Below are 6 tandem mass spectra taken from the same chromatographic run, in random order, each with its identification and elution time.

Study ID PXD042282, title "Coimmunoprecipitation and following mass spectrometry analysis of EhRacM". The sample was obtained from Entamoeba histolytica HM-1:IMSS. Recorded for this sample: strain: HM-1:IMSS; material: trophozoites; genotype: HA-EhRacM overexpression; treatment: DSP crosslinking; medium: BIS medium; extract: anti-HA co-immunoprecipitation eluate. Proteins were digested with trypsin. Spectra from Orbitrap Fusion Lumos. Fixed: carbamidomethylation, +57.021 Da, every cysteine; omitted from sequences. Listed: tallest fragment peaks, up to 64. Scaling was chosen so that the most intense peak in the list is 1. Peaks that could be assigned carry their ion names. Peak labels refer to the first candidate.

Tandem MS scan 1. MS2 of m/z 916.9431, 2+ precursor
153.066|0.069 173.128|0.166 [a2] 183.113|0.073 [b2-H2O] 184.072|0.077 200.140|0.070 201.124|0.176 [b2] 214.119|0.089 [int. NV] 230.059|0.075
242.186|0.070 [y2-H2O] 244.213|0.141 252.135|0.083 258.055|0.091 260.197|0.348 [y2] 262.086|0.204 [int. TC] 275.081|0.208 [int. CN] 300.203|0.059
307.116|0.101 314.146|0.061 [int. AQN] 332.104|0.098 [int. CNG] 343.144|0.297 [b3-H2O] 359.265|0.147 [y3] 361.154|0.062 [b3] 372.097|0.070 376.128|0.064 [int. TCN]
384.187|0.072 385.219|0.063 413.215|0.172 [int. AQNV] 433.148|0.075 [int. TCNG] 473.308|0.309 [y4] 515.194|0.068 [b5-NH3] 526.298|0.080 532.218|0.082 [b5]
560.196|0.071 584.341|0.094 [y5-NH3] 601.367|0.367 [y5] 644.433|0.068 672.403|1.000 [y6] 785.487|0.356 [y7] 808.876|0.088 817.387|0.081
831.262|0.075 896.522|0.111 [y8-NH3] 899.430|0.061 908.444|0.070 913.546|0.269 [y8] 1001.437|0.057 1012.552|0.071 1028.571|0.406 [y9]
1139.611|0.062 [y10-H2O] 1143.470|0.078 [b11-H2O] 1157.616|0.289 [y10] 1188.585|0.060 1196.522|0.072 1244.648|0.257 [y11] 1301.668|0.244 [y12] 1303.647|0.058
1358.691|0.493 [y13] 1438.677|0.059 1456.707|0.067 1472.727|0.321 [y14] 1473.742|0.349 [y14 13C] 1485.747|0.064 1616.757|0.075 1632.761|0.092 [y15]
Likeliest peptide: VTCNGGSEDQIAQNVIK [very high, 99%]
Retention time: 50.0 min

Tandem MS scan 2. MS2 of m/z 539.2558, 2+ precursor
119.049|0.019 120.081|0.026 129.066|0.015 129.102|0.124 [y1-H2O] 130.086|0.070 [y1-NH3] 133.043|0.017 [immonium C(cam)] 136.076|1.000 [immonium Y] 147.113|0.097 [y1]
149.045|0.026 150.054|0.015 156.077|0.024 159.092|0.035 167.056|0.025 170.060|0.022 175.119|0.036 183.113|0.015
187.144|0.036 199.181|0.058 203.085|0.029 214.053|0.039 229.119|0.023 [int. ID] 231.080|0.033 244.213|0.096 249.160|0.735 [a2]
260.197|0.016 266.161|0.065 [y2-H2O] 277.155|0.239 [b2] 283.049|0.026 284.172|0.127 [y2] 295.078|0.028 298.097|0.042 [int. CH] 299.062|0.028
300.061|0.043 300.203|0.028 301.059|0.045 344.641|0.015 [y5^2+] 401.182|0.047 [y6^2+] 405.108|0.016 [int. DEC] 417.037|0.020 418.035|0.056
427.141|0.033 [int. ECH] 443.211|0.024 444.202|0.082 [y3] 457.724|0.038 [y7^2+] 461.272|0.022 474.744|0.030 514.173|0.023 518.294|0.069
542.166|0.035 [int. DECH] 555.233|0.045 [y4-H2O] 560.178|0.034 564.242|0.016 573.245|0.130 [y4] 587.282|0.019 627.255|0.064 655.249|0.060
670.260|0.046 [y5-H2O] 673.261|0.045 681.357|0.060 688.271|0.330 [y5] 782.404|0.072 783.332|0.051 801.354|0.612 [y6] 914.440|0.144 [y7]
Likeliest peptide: YLIDECHK [very high, 99%]
Retention time: 34.5 min

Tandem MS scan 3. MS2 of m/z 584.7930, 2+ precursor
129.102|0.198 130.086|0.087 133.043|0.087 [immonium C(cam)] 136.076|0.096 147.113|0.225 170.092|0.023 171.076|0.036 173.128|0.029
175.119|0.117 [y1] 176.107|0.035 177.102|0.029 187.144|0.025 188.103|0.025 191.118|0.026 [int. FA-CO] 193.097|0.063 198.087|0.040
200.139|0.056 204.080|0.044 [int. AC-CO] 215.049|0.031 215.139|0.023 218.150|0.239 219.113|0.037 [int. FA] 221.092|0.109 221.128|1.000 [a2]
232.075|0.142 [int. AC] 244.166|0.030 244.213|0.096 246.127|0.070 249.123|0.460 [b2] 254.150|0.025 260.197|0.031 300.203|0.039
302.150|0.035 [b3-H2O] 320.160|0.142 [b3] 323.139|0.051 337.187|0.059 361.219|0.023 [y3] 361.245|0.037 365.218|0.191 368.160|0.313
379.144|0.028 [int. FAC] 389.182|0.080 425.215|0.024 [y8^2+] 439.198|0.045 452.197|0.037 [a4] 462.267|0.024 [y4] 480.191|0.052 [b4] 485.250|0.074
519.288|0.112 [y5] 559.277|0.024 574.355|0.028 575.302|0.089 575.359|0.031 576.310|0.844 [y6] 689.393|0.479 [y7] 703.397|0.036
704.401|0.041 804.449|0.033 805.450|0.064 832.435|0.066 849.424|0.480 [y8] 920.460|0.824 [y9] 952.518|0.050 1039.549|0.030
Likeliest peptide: TFACIGGTSVR [very high, 99%]
Probably co-isolated: QSFTENVTIK, 2+, precursor 583.81. Ions: y1 147.113, y2 260.197, y3 361.245, y5 574.355, y6 703.397, y7 804.449
Retention time: 47.5 min

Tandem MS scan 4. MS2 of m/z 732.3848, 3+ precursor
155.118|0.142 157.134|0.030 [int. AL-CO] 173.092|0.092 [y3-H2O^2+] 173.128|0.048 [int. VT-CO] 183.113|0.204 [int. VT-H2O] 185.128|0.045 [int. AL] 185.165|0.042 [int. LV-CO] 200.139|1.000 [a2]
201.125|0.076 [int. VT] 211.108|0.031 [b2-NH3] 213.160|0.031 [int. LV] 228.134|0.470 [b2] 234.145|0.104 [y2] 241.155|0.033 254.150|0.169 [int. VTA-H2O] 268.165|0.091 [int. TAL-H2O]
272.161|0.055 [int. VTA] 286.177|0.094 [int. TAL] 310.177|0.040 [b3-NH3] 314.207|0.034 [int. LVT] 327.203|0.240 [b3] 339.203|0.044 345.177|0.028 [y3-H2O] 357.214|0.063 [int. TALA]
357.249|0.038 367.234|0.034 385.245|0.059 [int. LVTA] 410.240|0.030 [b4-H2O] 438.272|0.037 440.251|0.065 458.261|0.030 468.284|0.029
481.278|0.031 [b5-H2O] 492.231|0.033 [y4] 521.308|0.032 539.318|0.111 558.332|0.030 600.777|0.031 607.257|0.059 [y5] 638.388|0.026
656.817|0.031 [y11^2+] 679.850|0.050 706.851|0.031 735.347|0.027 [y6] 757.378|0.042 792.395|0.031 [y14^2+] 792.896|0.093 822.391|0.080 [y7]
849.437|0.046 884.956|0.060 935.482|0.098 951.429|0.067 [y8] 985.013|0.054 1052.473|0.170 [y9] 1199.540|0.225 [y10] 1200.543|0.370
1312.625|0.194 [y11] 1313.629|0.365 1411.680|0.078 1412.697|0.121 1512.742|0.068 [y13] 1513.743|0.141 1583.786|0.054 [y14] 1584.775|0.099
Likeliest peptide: NLVTALATVIFTESKDEESK [very high, 99%]
Retention time: 90.1 min

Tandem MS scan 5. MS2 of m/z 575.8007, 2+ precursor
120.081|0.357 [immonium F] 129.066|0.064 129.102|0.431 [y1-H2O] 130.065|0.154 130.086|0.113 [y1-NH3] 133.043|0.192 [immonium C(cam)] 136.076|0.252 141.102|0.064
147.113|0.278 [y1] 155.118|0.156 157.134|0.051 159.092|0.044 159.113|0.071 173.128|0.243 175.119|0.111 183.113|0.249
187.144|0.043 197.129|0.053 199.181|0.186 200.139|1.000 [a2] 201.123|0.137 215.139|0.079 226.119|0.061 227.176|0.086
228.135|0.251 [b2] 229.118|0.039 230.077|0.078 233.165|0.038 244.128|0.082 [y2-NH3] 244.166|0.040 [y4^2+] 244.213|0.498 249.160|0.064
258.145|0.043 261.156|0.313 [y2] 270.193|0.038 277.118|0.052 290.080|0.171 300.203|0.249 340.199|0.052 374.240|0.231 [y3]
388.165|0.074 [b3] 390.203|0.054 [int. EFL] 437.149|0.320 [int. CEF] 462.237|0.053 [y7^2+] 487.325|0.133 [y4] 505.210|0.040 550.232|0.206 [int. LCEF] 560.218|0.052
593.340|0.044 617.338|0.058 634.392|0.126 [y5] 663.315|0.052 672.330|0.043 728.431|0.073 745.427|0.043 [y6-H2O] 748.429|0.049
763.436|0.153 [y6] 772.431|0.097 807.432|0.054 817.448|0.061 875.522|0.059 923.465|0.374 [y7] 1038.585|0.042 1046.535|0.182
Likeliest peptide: NLCEFLINK [very high, 99%]
Retention time: 66.0 min

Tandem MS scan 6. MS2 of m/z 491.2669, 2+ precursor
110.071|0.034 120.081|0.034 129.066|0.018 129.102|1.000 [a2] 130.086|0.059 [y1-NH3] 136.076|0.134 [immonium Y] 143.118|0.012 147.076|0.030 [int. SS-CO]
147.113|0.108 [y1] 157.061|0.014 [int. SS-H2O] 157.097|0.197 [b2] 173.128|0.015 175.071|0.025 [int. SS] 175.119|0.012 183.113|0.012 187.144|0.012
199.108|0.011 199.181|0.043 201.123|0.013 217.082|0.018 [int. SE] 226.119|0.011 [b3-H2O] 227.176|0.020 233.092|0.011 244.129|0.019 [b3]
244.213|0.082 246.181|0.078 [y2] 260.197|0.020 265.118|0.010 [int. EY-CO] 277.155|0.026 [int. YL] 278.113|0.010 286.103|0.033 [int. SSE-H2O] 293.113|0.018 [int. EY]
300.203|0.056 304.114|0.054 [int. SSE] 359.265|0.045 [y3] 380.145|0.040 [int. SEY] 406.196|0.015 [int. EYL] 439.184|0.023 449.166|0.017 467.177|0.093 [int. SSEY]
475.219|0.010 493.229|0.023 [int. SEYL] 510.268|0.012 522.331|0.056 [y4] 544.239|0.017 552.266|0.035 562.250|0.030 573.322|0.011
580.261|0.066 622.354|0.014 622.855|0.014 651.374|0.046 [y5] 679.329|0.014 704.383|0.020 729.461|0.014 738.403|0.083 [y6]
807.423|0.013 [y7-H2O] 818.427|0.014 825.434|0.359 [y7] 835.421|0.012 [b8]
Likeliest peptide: GVSSEYLVK [very high, 99%]
Retention time: 42.3 min